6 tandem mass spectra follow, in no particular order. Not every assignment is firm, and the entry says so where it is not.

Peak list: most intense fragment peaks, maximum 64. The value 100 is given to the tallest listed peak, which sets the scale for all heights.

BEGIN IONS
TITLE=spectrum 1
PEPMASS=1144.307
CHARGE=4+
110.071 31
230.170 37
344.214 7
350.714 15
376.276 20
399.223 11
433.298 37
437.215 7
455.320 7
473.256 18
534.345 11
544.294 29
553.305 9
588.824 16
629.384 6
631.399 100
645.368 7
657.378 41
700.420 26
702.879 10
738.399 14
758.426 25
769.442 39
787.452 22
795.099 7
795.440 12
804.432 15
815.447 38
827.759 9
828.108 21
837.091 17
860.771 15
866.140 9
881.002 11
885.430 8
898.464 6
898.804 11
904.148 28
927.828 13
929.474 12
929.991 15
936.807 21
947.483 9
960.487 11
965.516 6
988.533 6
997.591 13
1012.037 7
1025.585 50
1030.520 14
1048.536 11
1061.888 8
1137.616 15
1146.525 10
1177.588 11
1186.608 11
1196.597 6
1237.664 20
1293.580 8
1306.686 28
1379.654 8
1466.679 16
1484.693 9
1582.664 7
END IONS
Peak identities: 376.28 [y1 +K[TMT6plex]]; 433.30 [y2 +G]; 534.35 [y3 +T]; 631.40 [y4 +P]; 885.43 [y6 +SS[Phospho]]; 1293.58 [y9 +FTC[Carbamidomethyl]]; 1582.66 [y12 +SSD]; 344.21 [b1 +[TMT6plex]-N]; 473.26 [b2 +E]; 544.29 [b3 +A]; 657.38 [b4 +I]; 758.43 [b5 +T]; 815.45 [b6 +G]; 1025.59 [b8 +PL]; 1237.66 [b10 +PD]; 929.99 [b13²⁺ +S[Phospho]PK[TMT6plex]]; 1186.61 [b18²⁺]; 837.09 [b19³⁺ +H]; 860.77 [b20³⁺ +A]; 898.46 [b21³⁺ +I]; 936.81 [b22³⁺ +D]; 960.49 [b23³⁺ +A]; 700.42 [y5-H3PO4]; 350.71 [y5-H3PO4²⁺]; 787.45 [y6-H3PO4]; 947.48 [y7-H3PO4]; 1048.54 [y8-H3PO4]; 1306.69 [b11-H3PO4]; 1484.69 [b12-NH3]; 881.00 [b13-H3PO4²⁺]; 1137.62 [b18-H3PO4²⁺]; 1177.59 [b18-H2O²⁺]; 629.38 [a4]; 997.59 [a8]; 437.22 [IDHA internal]; 455.32 [PK[TMT6plex] internal]; 110.07 [imm(H)]; 230.17 [whole tag]; 898.80 [b21³⁺ iso1]
Proposed sequence: [TMT6plex]-NEAITGPLPDS[Phospho]PK[TMT6plex]PMGIDHAIDALSSDFTC[Carbamidomethyl]SS[Phospho]PTGK[TMT6plex] 98%
Observed mass: 4573.199 Da

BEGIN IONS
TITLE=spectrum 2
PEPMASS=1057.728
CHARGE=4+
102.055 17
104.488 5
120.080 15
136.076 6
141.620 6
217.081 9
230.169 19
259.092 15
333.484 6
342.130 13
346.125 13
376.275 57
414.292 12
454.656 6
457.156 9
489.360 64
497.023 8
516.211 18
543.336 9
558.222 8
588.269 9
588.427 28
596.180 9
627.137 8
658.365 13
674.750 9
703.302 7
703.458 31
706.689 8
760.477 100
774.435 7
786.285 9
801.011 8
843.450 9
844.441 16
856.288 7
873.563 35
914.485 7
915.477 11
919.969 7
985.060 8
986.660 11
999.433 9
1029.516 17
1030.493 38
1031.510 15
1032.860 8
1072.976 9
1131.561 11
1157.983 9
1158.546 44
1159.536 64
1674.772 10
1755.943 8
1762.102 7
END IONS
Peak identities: 376.28 [y1 +K[TMT6plex]]; 489.36 [y2 +L]; 588.43 [y3 +V]; 703.46 [y4 +D]; 760.48 [y5 +G]; 873.56 [y6 +L]; 986.66 [y7 +L]; 414.29 [b2 +[TMT6plex]-AL]; 543.34 [b3 +E]; 843.45 [b6 +NGE]; 914.49 [b7 +A]; 1029.52 [b8 +D]; 1158.55 [b9 +E]; 1131.56 [y18-H3PO4²⁺]; 259.09 [EE internal]; 342.13 [DEP internal]; 457.16 [DPED internal]; 588.27 [PEDFV internal]; 102.06 [imm(E)]; 120.08 [imm(F)]; 230.17 [whole tag]
Proposed sequence: [TMT6plex]-ALENGEADEPS[Phospho]FSDPEDFVDDVS[Phospho]EEELLGDVLK[TMT6plex] 30% or [TMT6plex]-ALENGEADEPS[Phospho]FS[Phospho]DPEDFVDDVSEEELLGDVLK[TMT6plex] 30% or [TMT6plex]-ALENGEADEPSFS[Phospho]DPEDFVDDVS[Phospho]EEELLGDVLK[TMT6plex] 25%
Observed mass: 4226.883 Da

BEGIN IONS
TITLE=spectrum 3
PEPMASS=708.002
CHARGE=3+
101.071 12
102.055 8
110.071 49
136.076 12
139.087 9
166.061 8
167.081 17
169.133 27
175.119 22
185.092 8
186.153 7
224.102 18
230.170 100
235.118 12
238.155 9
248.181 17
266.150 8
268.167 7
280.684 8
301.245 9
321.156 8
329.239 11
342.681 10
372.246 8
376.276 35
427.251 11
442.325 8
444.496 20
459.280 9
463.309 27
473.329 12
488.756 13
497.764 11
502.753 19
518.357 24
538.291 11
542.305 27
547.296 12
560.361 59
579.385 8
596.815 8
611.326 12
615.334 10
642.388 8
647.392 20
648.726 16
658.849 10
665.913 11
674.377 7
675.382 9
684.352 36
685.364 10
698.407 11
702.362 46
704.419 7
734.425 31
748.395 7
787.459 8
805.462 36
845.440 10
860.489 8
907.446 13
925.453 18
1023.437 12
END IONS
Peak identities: 376.28 [y1 +K[TMT6plex]]; 463.31 [y2 +S]; 560.36 [y3 +P]; 280.68 [y3²⁺]; 647.39 [y4 +S]; 734.43 [y5 +S]; 805.46 [y6 +A]; 372.25 [b2 +[TMT6plex]-AA]; 459.28 [b3 +S]; 615.33 [b5-H2O]; 702.36 [b6-H3PO4]; 1023.44 [b9-H3PO4]; 268.17 [PVA internal]; 230.17 [whole tag]
Proposed sequence: [TMT6plex]-AASSSS[Phospho]PGS[Phospho]PVASSPSK[TMT6plex] 55% or [TMT6plex]-AASS[Phospho]SSPGS[Phospho]PVASSPSK[TMT6plex] 20% or [TMT6plex]-AASSS[Phospho]SPGS[Phospho]PVASSPSK[TMT6plex] 20%
Observed mass: 2120.984 Da

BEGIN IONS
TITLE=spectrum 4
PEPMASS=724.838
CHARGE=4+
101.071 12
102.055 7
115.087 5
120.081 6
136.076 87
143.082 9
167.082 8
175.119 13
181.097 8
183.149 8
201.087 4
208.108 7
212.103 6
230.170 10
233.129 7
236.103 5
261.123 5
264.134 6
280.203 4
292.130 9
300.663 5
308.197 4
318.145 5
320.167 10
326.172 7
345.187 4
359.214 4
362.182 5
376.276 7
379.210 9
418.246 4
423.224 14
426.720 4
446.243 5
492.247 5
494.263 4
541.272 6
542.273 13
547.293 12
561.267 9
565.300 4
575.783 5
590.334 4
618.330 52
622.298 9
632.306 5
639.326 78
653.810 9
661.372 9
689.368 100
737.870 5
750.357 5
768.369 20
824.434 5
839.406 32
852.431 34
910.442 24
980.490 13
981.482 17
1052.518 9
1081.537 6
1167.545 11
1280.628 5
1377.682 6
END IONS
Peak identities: 175.12 [y1 +R]; 379.21 [y3 +GF]; 542.27 [y4 +Y]; 639.33 [y5 +P]; 320.17 [y5²⁺]; 768.37 [y6 +E]; 839.41 [y7 +A]; 910.44 [y8 +A]; 981.48 [y9 +A]; 1052.52 [y10 +A]; 1167.55 [y11 +D]; 1280.63 [y12 +I]; 1377.68 [y13 +P]; 737.87 [y14²⁺ +P]; 359.21 [b1 +[TMT6plex]-E]; 446.24 [b2 +S]; 547.29 [b3 +T]; 618.33 [b4 +A]; 689.37 [b5 +A]; 852.43 [b6 +Y]; 980.49 [b7 +Q]; 1081.54 [b8 +T]; 362.18 [y3-NH3]; 622.30 [y5-NH3]; 750.36 [y6-H2O]; 632.31 [y12-NH3²⁺]; 418.25 [a2]; 590.33 [a4]; 661.37 [a5]; 824.43 [a6]; 115.09 [AA-CO internal]; 143.08 [AA internal]; 201.09 [AE internal]; 233.13 [PY-CO internal]; 261.12 [PY internal]; 264.13 [YQ-CO internal]; 292.13 [YQ internal]; 308.20 [PPI internal]; 318.15 [PYG internal]; 326.17 [PID internal]; 423.22 [PPID internal]; 494.26 [PPIDA internal]; 565.30 [PPIDAA internal]; 101.07 [imm(Q)]; 102.06 [imm(E)]; 120.08 [imm(F)]; 136.08 [imm(Y)]; 230.17 [whole tag]
Proposed sequence: [TMT6plex]-ESTAAYQTSSS[Phospho]PPIDAAAAEPYGFR 45% or [TMT6plex]-ESTAAYQTS[Phospho]SSPPIDAAAAEPYGFR 40% or [TMT6plex]-ESTAAYQTSS[Phospho]SPPIDAAAAEPYGFR 10%
Observed mass: 2895.323 Da

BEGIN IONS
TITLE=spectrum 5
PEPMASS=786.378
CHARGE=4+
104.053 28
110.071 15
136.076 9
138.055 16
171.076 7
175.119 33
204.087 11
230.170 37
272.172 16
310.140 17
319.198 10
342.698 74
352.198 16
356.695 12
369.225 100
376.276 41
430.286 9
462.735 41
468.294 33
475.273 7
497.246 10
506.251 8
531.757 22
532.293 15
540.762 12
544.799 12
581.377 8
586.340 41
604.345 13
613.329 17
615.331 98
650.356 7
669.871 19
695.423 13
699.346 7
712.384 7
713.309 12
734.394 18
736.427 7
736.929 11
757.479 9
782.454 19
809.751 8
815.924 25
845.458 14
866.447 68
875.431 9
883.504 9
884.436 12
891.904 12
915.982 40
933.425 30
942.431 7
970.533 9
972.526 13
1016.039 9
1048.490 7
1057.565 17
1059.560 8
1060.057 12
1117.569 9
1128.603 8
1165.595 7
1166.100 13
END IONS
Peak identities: 175.12 [y1 +R]; 272.17 [y2 +P]; 369.23 [y3 +P]; 468.29 [y4 +V]; 581.38 [y5 +I]; 695.42 [y6 +N]; 782.45 [y7 +S]; 883.50 [y8 +T]; 970.53 [y9 +S]; 1057.57 [y10 +S]; 1128.60 [y11 +A]; 430.29 [b2 +[TMT6plex]-TV]; 891.90 [b15²⁺]; 942.43 [b16²⁺ +T]; 352.20 [y3-NH3]; 586.34 [b4-H3PO4]; 1048.49 [b8-H3PO4]; 933.43 [b16-H2O²⁺]; 104.05 [imm(M)]; 230.17 [whole tag]
Proposed sequence: [TMT6plex]-TVSS[Phospho]PPTS[Phospho]PRPGSAATMASSTSNIVPPR 40% or [TMT6plex]-TVSSPPT[Phospho]S[Phospho]PRPGSAATMASSTSNIVPPR 25% or [TMT6plex]-TVSSPPTS[Phospho]PRPGS[Phospho]AATMASSTSNIVPPR 10% or [TMT6plex]-TVS[Phospho]SPPTS[Phospho]PRPGSAATMASSTSNIVPPR 5%
Observed mass: 3141.483 Da

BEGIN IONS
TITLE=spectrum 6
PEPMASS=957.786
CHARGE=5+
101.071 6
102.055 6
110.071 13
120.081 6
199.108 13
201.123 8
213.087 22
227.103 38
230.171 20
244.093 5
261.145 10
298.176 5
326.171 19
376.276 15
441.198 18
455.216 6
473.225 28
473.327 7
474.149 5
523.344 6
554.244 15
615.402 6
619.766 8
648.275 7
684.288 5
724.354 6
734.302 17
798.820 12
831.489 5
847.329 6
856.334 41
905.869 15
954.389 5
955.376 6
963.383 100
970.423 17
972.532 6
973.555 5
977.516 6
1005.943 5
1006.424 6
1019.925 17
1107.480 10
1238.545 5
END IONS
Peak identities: 261.15 [y2 +LE]; 473.23 [y4 +PD]; 977.52 [y6 +K[TMT6plex]M[Oxidation]]; 724.35 [b4]; 970.42 [b6 +MD]; 1107.48 [b7 +H]; 554.24 [b7²⁺]; 619.77 [b8²⁺ +M]; 648.28 [b9²⁺ +G]; 734.30 [b11²⁺ +GD]; 798.82 [b12²⁺ +E]; 856.33 [b13²⁺ +D]; 905.87 [b14²⁺ +V]; 963.38 [b15²⁺ +D]; 1019.93 [b16²⁺ +L]; 455.22 [y4-H2O]; 847.33 [b13-H2O²⁺]; 954.39 [p-NH3⁵⁺]; 199.11 [PE-CO internal]; 213.09 [PD internal]; 227.10 [PE internal]; 244.09 [QD internal]; 326.17 [DLP internal]; 441.20 [PEVD internal]; 101.07 [imm(Q)]; 102.06 [imm(E)]; 110.07 [imm(H)]; 120.08 [imm(F)]; 230.17 [whole tag]
Proposed sequence: [TMT6plex]-FSEMMDHMGGDEDVDLPEVDGADDDSQDS[Phospho]DDEK[TMT6plex]M[Oxidation]PDLE 45% or [TMT6plex]-FSEMMDHMGGDEDVDLPEVDGADDDS[Phospho]QDSDDEK[TMT6plex]M[Oxidation]PDLE 40%
Observed mass: 4783.894 Da

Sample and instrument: The biological material was derived from Rattus norvegicus. RIPA lysis, TCEP reduction, iodoacetamide alkylation, methanol/chloroform precipitation, trypsin/LysC digestion, TMT10plex labelling and pooling, TiO2 phosphopeptide enrichment; nano RP-LC MS/MS on an LTQ Orbitrap Elite with C18 PepMap columns. Peptides were produced with trypsin as the protease. Instrument used: LTQ Orbitrap Elite.